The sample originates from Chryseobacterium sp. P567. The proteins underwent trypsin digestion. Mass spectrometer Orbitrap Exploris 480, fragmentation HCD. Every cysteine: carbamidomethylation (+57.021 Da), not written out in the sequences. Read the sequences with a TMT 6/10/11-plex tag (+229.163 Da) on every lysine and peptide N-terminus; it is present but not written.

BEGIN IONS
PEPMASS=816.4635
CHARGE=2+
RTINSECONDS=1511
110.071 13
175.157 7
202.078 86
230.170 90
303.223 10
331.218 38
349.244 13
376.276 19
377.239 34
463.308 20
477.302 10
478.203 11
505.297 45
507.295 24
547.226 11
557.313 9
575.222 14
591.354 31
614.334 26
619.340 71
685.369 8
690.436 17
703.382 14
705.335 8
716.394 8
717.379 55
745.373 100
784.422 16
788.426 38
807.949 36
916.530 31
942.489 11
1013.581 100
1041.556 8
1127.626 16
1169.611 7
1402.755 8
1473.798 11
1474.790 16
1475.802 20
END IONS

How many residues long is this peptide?
A total of 10 residues.

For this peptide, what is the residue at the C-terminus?
Residue: lysine (K).

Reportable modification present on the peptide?
Nope.

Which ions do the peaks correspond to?
y1 = 376.276, y2 = 463.308, y4 = 690.436, y6 = 916.530, y7 = 1013.581, y7++ = 507.295, y8 = 1127.626, b1 = 377.239, b2 = 505.297, b3 = 619.340, b4 = 716.394, b6 = 942.489, b7 = 1041.556, b8 = 1169.611, a1 = 349.244, a2 = 477.302, precursor-NH3++ = 807.949, cleaved tag = 230.170

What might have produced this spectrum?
{"FQNPPEVQSK": "99%"}

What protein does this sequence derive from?
Cation transporter (EU348_12635, A0A411DNQ6, Chryseobacterium indologenes), residues 111 to 120.

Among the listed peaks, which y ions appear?
y1, y2, y4, y6, y7 and y8.